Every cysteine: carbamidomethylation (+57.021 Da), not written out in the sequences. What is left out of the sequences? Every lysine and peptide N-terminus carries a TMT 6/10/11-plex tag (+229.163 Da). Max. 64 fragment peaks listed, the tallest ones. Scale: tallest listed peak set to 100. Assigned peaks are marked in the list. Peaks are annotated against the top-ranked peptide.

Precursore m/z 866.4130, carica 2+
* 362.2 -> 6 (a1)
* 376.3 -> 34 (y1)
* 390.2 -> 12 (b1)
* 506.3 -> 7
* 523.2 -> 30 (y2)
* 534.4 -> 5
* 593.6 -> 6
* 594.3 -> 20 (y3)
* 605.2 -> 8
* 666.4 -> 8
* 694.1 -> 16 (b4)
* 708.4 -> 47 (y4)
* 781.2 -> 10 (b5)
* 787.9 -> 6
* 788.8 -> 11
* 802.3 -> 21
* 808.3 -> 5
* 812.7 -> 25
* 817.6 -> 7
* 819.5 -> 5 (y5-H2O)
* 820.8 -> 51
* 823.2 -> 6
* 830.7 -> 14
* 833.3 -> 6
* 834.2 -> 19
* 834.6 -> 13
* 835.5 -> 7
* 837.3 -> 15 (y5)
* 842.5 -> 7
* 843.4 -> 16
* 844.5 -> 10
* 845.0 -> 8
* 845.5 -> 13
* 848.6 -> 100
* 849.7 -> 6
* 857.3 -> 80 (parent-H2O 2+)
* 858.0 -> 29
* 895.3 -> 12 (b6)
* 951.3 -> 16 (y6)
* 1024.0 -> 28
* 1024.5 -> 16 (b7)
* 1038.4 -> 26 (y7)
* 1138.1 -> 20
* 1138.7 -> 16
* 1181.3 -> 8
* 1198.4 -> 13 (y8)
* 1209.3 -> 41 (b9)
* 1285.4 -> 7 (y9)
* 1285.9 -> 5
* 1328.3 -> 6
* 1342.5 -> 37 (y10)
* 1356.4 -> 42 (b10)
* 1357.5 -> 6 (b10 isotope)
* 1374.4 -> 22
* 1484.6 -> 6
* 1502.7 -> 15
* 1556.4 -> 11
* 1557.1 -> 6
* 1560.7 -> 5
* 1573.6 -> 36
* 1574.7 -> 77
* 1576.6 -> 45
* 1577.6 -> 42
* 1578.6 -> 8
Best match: CGSCSNENAFK
Estimated confidence: 0.99
Modified residues: only the fixed ones | Molecular formula: C65[13C]8H116N18[15N]2O24S2 | Precursor error: -0.4 ppm | Bonds covered: 10 of 10 | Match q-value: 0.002 | Organism: Mus musculus | Measured neutral mass: 1730.811 Da | Peptide ends: one end was not made by the enzyme | Order not shown by the fragments: none

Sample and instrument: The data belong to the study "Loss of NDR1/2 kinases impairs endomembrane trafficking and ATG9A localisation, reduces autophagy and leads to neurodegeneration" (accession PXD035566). The origin of the sample is Mus musculus. The sample: strain: C57BL/6J background; material: hippocampus; time: postnatal day 20; extract: total proteome (phospho-enrichment flow-through), high-pH reversed-phase fraction; tmt mix: 5 control and 5 Ndr1/2 double knockout hippocampi; fraction: high-pH fraction 4. Proteins were subjected to digestion with trypsin. The instrument in this experiment was Orbitrap Eclipse; ions were fragmented by CID. Fragment masses are of low resolution, good to about 0.5 m/z.